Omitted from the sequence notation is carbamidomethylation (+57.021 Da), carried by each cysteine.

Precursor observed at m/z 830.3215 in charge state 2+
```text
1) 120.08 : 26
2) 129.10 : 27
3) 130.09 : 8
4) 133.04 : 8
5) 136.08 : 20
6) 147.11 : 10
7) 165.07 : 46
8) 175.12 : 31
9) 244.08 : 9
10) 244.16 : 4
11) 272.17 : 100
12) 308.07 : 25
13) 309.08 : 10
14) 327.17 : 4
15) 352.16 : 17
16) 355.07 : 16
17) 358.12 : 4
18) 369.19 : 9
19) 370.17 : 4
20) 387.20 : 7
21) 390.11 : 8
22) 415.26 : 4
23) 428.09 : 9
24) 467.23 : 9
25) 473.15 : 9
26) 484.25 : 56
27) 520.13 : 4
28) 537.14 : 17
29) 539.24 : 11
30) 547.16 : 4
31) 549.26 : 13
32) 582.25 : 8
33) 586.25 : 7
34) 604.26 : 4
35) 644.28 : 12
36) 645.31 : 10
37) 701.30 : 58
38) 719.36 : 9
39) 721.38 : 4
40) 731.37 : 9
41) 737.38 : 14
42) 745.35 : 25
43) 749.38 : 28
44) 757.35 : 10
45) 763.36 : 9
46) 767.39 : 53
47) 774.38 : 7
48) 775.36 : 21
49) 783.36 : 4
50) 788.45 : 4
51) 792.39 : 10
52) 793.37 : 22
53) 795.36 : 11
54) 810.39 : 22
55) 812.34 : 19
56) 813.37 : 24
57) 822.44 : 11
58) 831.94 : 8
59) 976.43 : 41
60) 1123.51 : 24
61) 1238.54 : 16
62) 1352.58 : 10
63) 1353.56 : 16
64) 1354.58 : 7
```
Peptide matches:
1. M(+15.99)CNDFFQGCPDRP - 0.99
Formula: C68H98N20O23S3
Matched intensity: 44%
Order taken from the database: M1-C2, F6-Q7, R12-P13
Peak assignments:
272.17,y2
701.30,y6
484.25,y4
976.43,y8
120.08,Imm-F
308.07,b2
1123.51,y9
812.34,y7-NH3
537.14,b4
1238.54,y10
644.28,y5
1352.58,y11
473.15,b4-CH4SO
467.23,y4-NH3
244.08,b2-CH4SO
369.19,y3-H2O
133.04,Imm-C(cam)
390.11,internal-CND
387.20,y3
358.12,b3-CH4SO
370.17,y3-NH3

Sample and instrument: The sample was obtained from Homo sapiens. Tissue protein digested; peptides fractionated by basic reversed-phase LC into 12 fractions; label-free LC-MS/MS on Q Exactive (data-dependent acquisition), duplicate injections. Conditions of this sample: material: lung tissue; clinical group: lung squamous cell carcinoma tumor; method: label-free LC-MS/MS, Q Exactive, basic reversed-phase fractionation; fraction: bRPLC fraction 12. The peptide ions were fragmented by HCD.